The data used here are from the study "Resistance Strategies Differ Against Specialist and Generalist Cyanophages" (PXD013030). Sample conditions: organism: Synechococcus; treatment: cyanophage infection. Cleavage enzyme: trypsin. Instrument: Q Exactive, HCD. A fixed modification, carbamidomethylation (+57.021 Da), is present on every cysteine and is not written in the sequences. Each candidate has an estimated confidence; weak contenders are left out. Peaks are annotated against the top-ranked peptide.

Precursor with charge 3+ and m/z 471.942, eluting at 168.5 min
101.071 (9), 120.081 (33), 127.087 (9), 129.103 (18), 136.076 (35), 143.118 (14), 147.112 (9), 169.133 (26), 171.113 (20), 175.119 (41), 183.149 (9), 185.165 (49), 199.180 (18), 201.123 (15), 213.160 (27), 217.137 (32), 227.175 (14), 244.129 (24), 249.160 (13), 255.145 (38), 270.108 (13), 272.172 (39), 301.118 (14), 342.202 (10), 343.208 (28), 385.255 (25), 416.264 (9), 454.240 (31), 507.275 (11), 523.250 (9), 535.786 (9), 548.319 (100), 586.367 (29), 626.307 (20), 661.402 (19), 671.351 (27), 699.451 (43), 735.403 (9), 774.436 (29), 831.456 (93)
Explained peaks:
* 175.119 = y1 +R
* 272.172 = y2 +P
* 385.255 = y3 +L
* 548.319 = y4 +Y
* 661.402 = y5 +I
* 213.160 = b2 +VI
* 255.145 = y2-NH3
* 507.275 = y9-H2O++
* 535.786 = y10-H2O++
* 735.403 = b8-H2O
* 185.165 = a2
* 270.108 = int. GPD
* 136.076 = immonium Y
Best candidate: VIIGPDGTIYLPR (high, 99%)
Mods: none
Elemental formula: C66H108N16O18
Calculated mass: 1412.8028 Da
Share of listed intensity explained: 41%
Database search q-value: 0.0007
Neutral mass: 1412.804 Da